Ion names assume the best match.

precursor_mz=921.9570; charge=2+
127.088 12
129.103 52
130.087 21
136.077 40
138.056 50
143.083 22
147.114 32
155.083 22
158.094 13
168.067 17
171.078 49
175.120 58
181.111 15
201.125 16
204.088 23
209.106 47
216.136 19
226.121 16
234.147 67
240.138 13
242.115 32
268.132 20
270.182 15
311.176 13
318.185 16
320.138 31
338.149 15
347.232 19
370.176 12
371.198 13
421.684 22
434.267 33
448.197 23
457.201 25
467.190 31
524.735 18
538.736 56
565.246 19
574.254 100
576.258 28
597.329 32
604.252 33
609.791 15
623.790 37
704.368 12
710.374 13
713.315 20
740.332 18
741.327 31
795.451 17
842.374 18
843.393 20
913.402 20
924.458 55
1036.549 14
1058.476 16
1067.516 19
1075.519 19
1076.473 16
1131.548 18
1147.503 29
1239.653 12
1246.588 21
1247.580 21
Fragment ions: 147.114 y1; 234.147 y2; 347.232 y3; 434.267 y4; 597.329 y5; 1239.653 y11; 209.106 b2; 338.149 b3; 467.190 b4; 604.252 b5; 913.402 b8; 457.201 b8++; 1076.473 b9; 538.736 b9++; 1147.503 b10; 574.254 b10++; 623.790 b11++; 129.103 y1-H2O; 130.087 y1-NH3; 216.136 y2-H2O; 320.138 b3-H2O; 448.197 b8-H2O++; 565.246 b10-H2O++; 181.111 a2; 576.258 a5; 201.125 int(SL); 136.077 imm(Y)
Call: HAEEHHTAYAVYSLSK
Assignment confidence: near certain
Modifications: none
Chemical formula: C82H119N23O26
Calculated monoisotopic mass: 1841.8697 Da
Precursor error: +16.2 ppm
Intensity explained: 52%
Bond coverage: 12 of 15
Measured neutral mass: 1841.899 Da

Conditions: Species listed for the study: Rattus norvegicus and Cavia porcellus. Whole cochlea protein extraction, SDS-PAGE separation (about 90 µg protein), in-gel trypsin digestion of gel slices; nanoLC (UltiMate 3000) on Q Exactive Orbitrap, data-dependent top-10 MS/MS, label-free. Enzyme: trypsin. The instrument in this experiment was Q Exactive; ions were fragmented by HCD.